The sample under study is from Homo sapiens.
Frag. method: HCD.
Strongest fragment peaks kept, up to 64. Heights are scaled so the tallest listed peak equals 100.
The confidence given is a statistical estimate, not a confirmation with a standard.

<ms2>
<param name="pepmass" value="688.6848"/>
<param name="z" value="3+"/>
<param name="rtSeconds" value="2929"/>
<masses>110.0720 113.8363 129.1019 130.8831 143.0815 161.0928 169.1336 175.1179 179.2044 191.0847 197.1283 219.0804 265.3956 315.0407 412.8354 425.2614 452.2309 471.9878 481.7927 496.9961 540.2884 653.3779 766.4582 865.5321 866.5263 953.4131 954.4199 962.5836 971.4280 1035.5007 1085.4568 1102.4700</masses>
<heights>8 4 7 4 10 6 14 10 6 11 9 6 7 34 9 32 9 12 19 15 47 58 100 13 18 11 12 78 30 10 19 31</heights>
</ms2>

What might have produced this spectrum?
SMSNLHEATMPVLLDHLR
Confidence: 99%
Alternatives: none in contention

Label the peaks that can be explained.
110.0720 H immonium | 169.1336 int. PV-CO | 175.1179 y1 | 191.0847 a2 | 197.1283 int. PV | 219.0804 b2 | 425.2614 y3 | 481.7927 y8++ | 540.2884 y4 | 653.3779 y5 | 766.4582 y6 | 865.5321 y7 | 953.4131 b9-H2O | 954.4199 b9-H2O 13C | 962.5836 y8 | 971.4280 b9 | 1085.4568 b10-NH3 | 1102.4700 b10

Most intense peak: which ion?
mz=766.4582; ion=y6; description=the last 6 residues (LLDHLR), charge 1+

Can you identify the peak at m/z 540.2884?
For m/z 540.2884, the assignment is y4: the last 4 residues (DHLR), charge 1+.

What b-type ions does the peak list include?
b2, b9 and b10.

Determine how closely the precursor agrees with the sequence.
The calculated m/z equals 688.6837; accordingly, the error equals +1.6 ppm.